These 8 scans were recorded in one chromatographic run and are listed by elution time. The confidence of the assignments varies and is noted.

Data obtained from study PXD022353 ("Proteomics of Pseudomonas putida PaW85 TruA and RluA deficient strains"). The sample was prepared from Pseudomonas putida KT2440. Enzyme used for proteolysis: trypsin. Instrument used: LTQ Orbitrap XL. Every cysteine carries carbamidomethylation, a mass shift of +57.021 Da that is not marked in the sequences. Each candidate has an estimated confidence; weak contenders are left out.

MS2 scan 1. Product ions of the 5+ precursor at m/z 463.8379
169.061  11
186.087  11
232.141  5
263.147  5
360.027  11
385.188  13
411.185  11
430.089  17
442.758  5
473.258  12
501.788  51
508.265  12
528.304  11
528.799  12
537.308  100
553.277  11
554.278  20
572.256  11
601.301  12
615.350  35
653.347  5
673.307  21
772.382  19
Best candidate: ICHLNNCATGVATQNDKLRK isolated at M+2
How sure: low, 60%
Identified fragments:
169.061  11 n/a
186.087  11 n/a
232.141  5 n/a
263.147  5 n/a
360.027  11 n/a
385.188  13 n/a
411.185  11 b3
430.089  17 n/a
442.758  5 y7-NH3++
473.258  12 n/a
501.788  51 y8++
508.265  12 n/a
528.304  11 y9-H2O++
528.799  12 y9-NH3++
537.308  100 y9++
553.277  11 n/a
554.278  20 n/a
572.256  11 n/a
601.301  12 n/a
615.350  35 y11++
653.347  5 n/a
673.307  21 n/a
772.382  19 n/a

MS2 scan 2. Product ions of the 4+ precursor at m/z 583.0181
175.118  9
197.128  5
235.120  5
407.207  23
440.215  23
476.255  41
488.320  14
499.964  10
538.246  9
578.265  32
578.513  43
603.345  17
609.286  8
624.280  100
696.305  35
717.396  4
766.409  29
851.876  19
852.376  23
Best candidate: QLTDFREGNRTNDGDAMTMR isolated at M+1
How sure: high, 90%
Identified fragments:
175.118  9 y1
197.128  5 n/a
235.120  5 n/a
407.207  23 y3
440.215  23 b11+++
476.255  41 n/a
488.320  14 n/a
499.964  10 n/a
538.246  9 y4
578.265  32 prec-H2O++++
578.513  43 prec-NH3++++
603.345  17 n/a
609.286  8 y5
624.280  100 y16+++
696.305  35 y18+++
717.396  4 n/a
766.409  29 n/a
851.876  19 b15-NH3++
852.376  23 b15-NH3++ isotope

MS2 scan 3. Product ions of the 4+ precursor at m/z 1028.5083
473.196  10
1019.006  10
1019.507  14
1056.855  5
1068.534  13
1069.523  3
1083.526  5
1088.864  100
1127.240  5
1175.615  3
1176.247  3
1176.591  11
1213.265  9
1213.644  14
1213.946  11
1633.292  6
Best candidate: TADNAIFIPPYKADDQDVVVELNNRFGADAFVAQETR isolated at M+1
How sure: very low, 30%
Close rivals: TADNAIFIPPYKADDQ(deam)DVVVELNNRFGADAFVAQETR (very low, 10%); TADNAIFIPPYKADDQDVVVELNN(deam)RFGADAFVAQETR (very low, 5%); TADNAIFIPPYKADDQDVVVELN(deam)NRFGADAFVAQETR (very low, 5%)
Identified fragments, taking the likeliest candidate:
473.196  10 b5
1019.006  10 y18++
1019.507  14 y18++ isotope
1056.855  5 n/a
1068.534  13 y19++
1069.523  3 n/a
1083.526  5 n/a
1088.864  100 y29+++
1127.240  5 n/a
1175.615  3 n/a
1176.247  3 n/a
1176.591  11 n/a
1213.265  9 y32+++
1213.644  14 n/a
1213.946  11 n/a
1633.292  6 n/a

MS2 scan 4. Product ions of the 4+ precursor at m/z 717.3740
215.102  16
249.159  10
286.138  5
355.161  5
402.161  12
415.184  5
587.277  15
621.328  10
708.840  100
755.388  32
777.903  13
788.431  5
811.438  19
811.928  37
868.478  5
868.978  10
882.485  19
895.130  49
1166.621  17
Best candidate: APGDM(ox)VKVDAELLDDLGNLAGEHSIIR isolated at M+2
How sure: low, 60%
Identified fragments:
215.102  16 n/a
249.159  10 n/a
286.138  5 int. VDA
355.161  5 n/a
402.161  12 n/a
415.184  5 int. VDAE
587.277  15 n/a
621.328  10 n/a
708.840  100 n/a
755.388  32 y14++
777.903  13 n/a
788.431  5 n/a
811.438  19 y7
811.928  37 y15++
868.478  5 y16++
868.978  10 y16++ isotope
882.485  19 y8
895.130  49 n/a
1166.621  17 y11

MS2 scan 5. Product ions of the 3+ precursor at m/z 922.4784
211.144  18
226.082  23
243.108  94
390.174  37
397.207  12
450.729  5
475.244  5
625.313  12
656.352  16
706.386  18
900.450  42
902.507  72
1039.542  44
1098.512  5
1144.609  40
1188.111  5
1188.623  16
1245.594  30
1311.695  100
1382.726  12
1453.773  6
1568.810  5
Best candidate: NQFSPLPLADLDAAPAGQALWLHYR isolated at M+1
How sure: low, 45%
Close rivals: NQFSPLPLADIDAAPAGQALWLHYR isolated at M+1 (low, 45%)
I/L variants: identical fragment masses.
Identified fragments, taking the likeliest candidate:
211.144  18 int. PL
226.082  23 b2-NH3
243.108  94 b2
390.174  37 b3
397.207  12 int. PLAD
450.729  5 n/a
475.244  5 y3
625.313  12 n/a
656.352  16 y11++
706.386  18 n/a
900.450  42 n/a
902.507  72 n/a
1039.542  44 y19++
1098.512  5 n/a
1144.609  40 y21++
1188.111  5 y22++
1188.623  16 y22++ isotope
1245.594  30 n/a
1311.695  100 y11
1382.726  12 y12
1453.773  6 y13
1568.810  5 y14

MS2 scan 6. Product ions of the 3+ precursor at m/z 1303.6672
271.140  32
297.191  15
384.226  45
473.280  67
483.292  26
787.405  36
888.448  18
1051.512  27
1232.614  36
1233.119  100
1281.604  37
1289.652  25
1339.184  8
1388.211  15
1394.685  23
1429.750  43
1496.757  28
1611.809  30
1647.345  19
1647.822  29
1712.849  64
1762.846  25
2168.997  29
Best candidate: AAQLVMATETDVVLPAKPQAMQ(deam)AFLTEYTGAADGQIR isolated at M+2
How sure: low, 50%
Close rivals: AAQLVMATETDVVLPAKPQ(deam)AMQAFLTEYTGAADGQIR isolated at M+2 (low, 40%)
Identified fragments, taking the likeliest candidate:
271.140  32 b3
297.191  15 int. PAK
384.226  45 b4
473.280  67 y4
483.292  26 b5
787.405  36 y8
888.448  18 y9
1051.512  27 y10
1232.614  36 n/a
1233.119  100 y23++
1281.604  37 y12
1289.652  25 y24++
1339.184  8 y25++
1388.211  15 n/a
1394.685  23 y13
1429.750  43 n/a
1496.757  28 y28++
1611.809  30 y30++
1647.345  19 y31++
1647.822  29 n/a
1712.849  64 y32++
1762.846  25 n/a
2168.997  29 y20

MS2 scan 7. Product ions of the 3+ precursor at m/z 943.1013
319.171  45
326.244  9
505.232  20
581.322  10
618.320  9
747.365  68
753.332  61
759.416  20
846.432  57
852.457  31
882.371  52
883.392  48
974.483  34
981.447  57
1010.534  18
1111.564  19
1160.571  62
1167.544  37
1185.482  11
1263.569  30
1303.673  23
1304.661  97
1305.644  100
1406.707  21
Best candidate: CNAELIQACYLDDVWQVELADGSR isolated at M+2
How sure: high, 85%
Identified fragments:
319.171  45 y3
326.244  9 n/a
505.232  20 y5
581.322  10 n/a
618.320  9 y6
747.365  68 y7
753.332  61 n/a
759.416  20 n/a
846.432  57 y8
852.457  31 n/a
882.371  52 n/a
883.392  48 b8-NH3
974.483  34 y9
981.447  57 n/a
1010.534  18 n/a
1111.564  19 n/a
1160.571  62 y10
1167.544  37 y20-NH3++
1185.482  11 n/a
1263.569  30 n/a
1303.673  23 n/a
1304.661  97 n/a
1305.644  100 n/a
1406.707  21 n/a

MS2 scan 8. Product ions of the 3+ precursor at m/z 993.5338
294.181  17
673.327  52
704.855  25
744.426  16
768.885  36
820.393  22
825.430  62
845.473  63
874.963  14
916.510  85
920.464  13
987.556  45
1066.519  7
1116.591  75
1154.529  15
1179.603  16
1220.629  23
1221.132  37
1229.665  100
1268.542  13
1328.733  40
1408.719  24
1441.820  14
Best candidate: IRTSTDYTQLSAAQLVIEAATENLQLK isolated at M+1
How sure: high, 90%
Identified fragments:
294.181  17 n/a
673.327  52 n/a
704.855  25 b13++
744.426  16 y6
768.885  36 b14++
820.393  22 b7-NH3
825.430  62 b15++
845.473  63 y7
874.963  14 b16++
916.510  85 y8
920.464  13 n/a
987.556  45 y9
1066.519  7 b9
1116.591  75 y10
1154.529  15 n/a
1179.603  16 b10
1220.629  23 n/a
1221.132  37 n/a
1229.665  100 y11
1268.542  13 n/a
1328.733  40 y12
1408.719  24 b13
1441.820  14 y13